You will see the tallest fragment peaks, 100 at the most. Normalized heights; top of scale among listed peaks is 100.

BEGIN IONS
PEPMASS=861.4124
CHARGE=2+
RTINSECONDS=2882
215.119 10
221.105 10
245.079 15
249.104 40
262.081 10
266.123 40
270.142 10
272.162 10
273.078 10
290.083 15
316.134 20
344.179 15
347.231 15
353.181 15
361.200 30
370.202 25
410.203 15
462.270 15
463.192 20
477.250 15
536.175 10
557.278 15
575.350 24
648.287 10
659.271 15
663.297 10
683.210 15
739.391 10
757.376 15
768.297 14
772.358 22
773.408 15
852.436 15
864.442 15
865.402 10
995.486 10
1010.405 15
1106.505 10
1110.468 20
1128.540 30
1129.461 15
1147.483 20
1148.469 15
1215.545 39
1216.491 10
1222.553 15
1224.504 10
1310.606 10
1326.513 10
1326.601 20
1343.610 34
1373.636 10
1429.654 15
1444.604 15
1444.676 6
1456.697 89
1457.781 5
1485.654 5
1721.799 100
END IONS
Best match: HQLQSYTC[+57.0215]EIDSLK (prob. 65%); else HQIQSYTC[+57.0215]EIDSLK (prob. 35%)
Leucine and isoleucine cannot be told apart here.
What each peak is, taking the likeliest candidate: 266.123 [b2] | 347.231 [y3] | 361.200 [b3-H2O] | 575.350 [y5] | 663.297 [y11-H2O^2+] | 757.376 [b6] | 1128.540 [y9] | 1129.461 [b9-H2O] | 1147.483 [b9] | 1215.545 [y10] | 1326.601 [y11-NH3] | 1343.610 [y11] | 1444.604 [b12-H2O] | 1456.697 [y12]

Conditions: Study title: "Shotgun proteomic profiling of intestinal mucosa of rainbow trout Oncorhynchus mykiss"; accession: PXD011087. The sample was taken from Oncorhynchus mykiss. Recorded for this sample: material: posterior intestinal mucosa; treatment: mock exposure (sterile tryptic soya broth); time: 3 days post exposure; extract: FASP tryptic digest. The protease here was trypsin. For these measurements the instrument was TripleTOF 5600.